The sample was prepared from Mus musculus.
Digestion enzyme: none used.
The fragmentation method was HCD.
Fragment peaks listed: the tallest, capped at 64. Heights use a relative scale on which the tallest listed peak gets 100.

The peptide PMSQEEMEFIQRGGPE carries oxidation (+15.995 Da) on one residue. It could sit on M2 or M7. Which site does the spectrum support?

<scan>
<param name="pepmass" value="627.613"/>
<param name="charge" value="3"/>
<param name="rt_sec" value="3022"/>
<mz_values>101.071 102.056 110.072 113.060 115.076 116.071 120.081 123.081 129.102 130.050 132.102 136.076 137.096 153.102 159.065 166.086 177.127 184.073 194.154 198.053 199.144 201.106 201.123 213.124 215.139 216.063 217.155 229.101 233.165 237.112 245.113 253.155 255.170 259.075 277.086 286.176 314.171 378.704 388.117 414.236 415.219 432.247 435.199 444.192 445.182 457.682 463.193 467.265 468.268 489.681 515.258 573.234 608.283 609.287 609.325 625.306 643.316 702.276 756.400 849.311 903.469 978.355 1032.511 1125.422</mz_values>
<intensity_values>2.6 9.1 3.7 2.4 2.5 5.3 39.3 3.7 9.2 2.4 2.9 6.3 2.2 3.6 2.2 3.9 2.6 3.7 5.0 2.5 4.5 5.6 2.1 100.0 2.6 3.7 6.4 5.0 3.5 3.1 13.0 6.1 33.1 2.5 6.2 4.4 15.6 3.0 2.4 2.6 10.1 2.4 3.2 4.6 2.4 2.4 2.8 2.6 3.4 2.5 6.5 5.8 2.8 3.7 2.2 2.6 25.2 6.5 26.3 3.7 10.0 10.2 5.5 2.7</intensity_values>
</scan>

The site of modification is M7; the peptide is PMSQEEM[Oxidation]EFIQRGGPE. Checked against b2 at 229.101, b5 at 573.234 and b6 at 702.276: M7 fits, no fit for M2.

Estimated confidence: confident
Interpreted peaks: 101.071: immonium Q, 102.056: immonium E, 120.081: immonium F, 130.050: y1-H2O, 201.106: a2, 229.101: b2, 245.113: y2, 378.704: y7(2+), 444.192: b4, 515.258: y5, 573.234: b5, 625.306: y6-H2O, 643.316: y6, 702.276: b6, 756.400: y7, 849.311: b7, 903.469: y8, 978.355: b8, 1032.511: y9, 1125.422: b9